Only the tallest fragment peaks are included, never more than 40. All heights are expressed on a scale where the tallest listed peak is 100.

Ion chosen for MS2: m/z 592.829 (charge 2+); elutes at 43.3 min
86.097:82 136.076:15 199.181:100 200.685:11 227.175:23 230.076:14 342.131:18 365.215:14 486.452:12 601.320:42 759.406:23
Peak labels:
  86.097 imm L/I
  199.181 a2
  227.175 b2
  342.131 int. PDE
  601.320 y5
Sequence: LIAQGTPDEIK, low

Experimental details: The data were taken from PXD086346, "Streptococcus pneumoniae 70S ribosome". Sample organism: Streptococcus pneumoniae TIGR4. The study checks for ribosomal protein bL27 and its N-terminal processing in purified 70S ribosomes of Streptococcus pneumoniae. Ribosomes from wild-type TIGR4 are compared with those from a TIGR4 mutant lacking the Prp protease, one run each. Purified 70S ribosomes were lysed in LDS buffer with nuclease. 20 µg of protein was run partway into a 10% Bis-Tris gel and Coomassie stained. Each lane was cut into three slices and digested with trypsin. LC-MS/MS on a Q Exactive HF. Sample conditions: strain: TIGR4; material: purified 70S ribosome; genotype: wild type; extract: in-gel trypsin digest, three gel slices. The protease here was trypsin. Instrument used: Q Exactive HF.